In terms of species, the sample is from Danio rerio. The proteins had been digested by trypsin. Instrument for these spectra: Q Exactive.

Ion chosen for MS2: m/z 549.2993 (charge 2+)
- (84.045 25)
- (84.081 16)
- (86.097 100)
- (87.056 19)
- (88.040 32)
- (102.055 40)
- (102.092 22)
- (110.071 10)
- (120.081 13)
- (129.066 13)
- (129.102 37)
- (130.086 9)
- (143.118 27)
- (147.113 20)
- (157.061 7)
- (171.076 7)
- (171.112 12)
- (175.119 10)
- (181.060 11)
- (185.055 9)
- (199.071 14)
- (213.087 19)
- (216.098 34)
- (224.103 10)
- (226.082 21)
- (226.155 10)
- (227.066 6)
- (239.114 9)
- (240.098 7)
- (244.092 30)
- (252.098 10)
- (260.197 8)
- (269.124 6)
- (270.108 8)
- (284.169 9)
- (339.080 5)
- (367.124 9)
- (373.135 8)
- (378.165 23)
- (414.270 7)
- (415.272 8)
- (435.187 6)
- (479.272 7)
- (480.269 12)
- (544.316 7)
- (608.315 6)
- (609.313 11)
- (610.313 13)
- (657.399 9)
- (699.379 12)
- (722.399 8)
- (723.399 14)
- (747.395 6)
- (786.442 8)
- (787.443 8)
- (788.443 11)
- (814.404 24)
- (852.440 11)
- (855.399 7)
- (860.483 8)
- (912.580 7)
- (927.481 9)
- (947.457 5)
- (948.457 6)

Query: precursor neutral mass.
Evaluating 2 × (m/z − 1.00728) gives 1096.584 Da.

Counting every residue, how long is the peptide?
Residues: 10.

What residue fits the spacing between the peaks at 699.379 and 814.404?
The gap comes to 115.025. The residue that fits is aspartate (D), residue mass 115.027.

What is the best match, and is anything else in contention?
1. GLIDSSQLHK: high

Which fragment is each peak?
| m/z | ion |
|---|---|
| 86.097 | L/I immonium |
| 129.102 | y1-H2O |
| 88.040 | D immonium |
| 143.118 | a2 |
| 84.045 | Q-NH3 immonium |
| 814.404 | y7 |
| 147.113 | y1 |
| 84.081 | K-NH3 immonium |
| 171.112 | b2 |
| 699.379 | y6 |
| 110.071 | H immonium |
| 927.481 | y8 |
| 130.086 | y1-NH3 |
| 284.169 | y2 |

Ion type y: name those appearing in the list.
y1, y2, y6, y7 and y8.

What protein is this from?
Envoplakin (evplb, A0AC58J0P1), residues 1864 to 1873.

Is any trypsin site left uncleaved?
No missed cleavages.